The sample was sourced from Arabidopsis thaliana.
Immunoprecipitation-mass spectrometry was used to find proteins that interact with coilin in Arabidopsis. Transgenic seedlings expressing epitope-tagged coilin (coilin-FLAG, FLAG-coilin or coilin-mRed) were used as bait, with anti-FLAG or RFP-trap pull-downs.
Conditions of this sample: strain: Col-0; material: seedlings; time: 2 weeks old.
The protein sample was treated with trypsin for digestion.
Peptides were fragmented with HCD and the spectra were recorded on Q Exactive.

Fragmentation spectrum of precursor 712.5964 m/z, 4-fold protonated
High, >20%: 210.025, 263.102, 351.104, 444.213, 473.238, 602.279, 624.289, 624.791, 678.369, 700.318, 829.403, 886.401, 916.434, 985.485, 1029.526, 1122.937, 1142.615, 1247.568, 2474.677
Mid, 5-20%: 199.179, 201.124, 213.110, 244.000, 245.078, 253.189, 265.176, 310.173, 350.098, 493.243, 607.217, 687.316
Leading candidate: VGGDGKDAWVFDIDETLLSNIEYYK (confidence 90%)
Modified residues: none; Chemical formula: C130H191N29O43; Error: -3.0 ppm; Matched intensity: 67%; Measured neutral mass: 2846.356 Da
Annotation:
- 310.173: y(2)+
- 473.238: y(3)+
- 602.279: y(4)+
- 829.403: y(6)+
- 916.434: y(7)+
- 1029.526: y(8)+
- 1142.615: y(9)+
- 700.318: b(8)+
- 886.401: b(9)+
- 985.485: b(10)+
- 493.243: b(10)++
- 1247.568: b(12)+
- 624.289: b(12)++
- 201.124: int LS
- 245.078: int DE
- 263.102: int FD
- 624.791: b(12)++ M+1